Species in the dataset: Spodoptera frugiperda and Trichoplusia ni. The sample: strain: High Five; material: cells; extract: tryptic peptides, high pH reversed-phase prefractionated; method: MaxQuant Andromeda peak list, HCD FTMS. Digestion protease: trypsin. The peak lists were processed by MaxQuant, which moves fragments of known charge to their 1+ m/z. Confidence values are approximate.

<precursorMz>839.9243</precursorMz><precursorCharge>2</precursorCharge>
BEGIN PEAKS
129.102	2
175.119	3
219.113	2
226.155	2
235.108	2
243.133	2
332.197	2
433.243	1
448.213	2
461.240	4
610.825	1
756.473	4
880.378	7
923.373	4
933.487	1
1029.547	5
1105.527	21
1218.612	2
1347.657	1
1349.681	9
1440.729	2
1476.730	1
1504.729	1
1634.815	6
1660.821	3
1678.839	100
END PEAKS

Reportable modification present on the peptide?
Negative.

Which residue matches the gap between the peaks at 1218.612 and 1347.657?
It works out to 129.045, which fits glutamate (E) (residue mass 129.043).

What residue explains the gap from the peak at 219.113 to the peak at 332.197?
Subtraction gives 113.084, which matches the residue mass of leucine or isoleucine (L/I) (113.084).

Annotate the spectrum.
175.119 = y1, 448.213 = y4, 880.378 = y8, 1105.527 = y10, 1218.612 = y11, 1347.657 = y12, 219.113 = b2, 332.197 = b3, 461.240 = b4, 1504.729 = b14, 433.243 = a4, 1476.730 = a14, 1678.839 = p

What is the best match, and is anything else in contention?
FALEIPKPGYDSEGR
Certainty: near certain, 99%

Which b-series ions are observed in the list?
b2, b3, b4 and b14.

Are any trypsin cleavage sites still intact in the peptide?
The peptide contains none.

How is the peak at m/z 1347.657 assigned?
m/z 1347.657 is y12: the last 12 residues (EIPKPGYDSEGR), charge 1+.